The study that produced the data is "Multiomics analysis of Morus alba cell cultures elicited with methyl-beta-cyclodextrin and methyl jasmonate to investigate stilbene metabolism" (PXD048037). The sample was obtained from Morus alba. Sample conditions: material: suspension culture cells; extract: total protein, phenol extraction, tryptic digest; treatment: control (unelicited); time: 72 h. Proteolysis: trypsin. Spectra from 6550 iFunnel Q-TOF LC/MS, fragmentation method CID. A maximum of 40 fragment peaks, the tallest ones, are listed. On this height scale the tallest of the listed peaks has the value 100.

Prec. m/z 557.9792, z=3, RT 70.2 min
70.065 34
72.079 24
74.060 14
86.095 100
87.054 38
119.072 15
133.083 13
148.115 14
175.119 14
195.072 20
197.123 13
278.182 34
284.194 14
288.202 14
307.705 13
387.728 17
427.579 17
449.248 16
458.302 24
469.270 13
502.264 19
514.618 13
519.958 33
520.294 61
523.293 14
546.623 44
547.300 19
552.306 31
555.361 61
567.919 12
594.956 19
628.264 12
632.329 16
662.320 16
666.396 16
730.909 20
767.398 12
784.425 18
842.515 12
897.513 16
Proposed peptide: NPELAHILNDPGILR - 0.99
Matched intensity: 62%
Protein match: Ubiquilin-1 (L484_006581, W9S8S6)
Precursor neutral mass: 1670.916 Da
Order not shown by the fragments: L4-H6, N9-D10, G12-I13
Peak identities:
86.10 → imm(L/I)
555.36 → y5
520.29 → y14³⁺+i
87.05 → a1
70.07 → imm(P)
278.18 → y5²⁺
519.96 → y14³⁺
552.31 → precursor-NH3³⁺
458.30 → y4
730.91 → y13²⁺
195.07 → b2-NH3
784.43 → y7
662.32 → b6
666.40 → y12²⁺
897.51 → y8
284.19 → int. GIL
288.20 → y2
175.12 → y1
767.40 → y7-NH3